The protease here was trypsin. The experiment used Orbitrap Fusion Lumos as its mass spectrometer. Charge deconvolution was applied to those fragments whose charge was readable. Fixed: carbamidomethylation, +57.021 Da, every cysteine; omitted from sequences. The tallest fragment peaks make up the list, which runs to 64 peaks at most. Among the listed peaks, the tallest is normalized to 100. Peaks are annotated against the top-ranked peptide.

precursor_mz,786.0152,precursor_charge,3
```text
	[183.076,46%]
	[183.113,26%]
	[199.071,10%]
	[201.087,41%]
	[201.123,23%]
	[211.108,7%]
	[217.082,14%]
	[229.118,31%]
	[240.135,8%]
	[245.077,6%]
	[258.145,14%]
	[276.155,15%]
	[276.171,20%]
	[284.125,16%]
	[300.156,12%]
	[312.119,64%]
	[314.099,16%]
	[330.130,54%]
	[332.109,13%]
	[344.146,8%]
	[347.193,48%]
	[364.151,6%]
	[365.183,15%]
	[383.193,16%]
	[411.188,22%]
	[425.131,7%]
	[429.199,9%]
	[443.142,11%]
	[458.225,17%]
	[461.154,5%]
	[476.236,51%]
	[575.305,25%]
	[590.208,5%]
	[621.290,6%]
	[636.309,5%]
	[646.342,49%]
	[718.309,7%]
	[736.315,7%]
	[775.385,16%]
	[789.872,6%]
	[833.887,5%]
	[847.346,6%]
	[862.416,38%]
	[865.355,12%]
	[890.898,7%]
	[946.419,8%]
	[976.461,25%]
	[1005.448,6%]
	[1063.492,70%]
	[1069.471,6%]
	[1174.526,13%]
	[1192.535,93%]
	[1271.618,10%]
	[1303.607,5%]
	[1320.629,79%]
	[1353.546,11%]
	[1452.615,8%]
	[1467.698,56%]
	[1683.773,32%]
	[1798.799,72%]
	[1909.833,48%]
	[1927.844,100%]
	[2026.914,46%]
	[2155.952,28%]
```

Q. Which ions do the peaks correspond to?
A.
183.076	b2-H2O
199.071	int. SE-H2O
201.087	b2
201.123	int. EV-CO
211.108	int. EV-H2O
217.082	int. SE
229.118	int. EV
245.077	int. ED
258.145	y2-H2O
276.155	y2
276.171	int. FK
300.156	int. AEV
312.119	b3-H2O
314.099	int. EDS-H2O
330.130	b3
332.109	int. EDS
344.146	int. VED
347.193	y3
364.151	int. SEF
411.188	b4-H2O
429.199	b4
458.225	y4-H2O
461.154	int. EDSE
476.236	y4
575.305	y5
646.342	y6
775.385	y7
789.872	y14-H2O++
847.346	b15-NH3++
862.416	y8
890.898	y16-H2O++
976.461	y9
1005.448	y18-NH3++
1063.492	y10
1069.471	y19-H2O++
1174.526	y11-H2O
1192.535	y11
1303.607	y12-NH3
1320.629	y12
1467.698	y13
1683.773	y15
1798.799	y16
1909.833	y17-H2O
1927.844	y17
2026.914	y18
2155.952	y19

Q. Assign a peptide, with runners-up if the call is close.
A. {"EAEVEDSEFKESNSEAVEAEK": "near certain"}

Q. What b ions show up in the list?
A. b2, b3 and b4.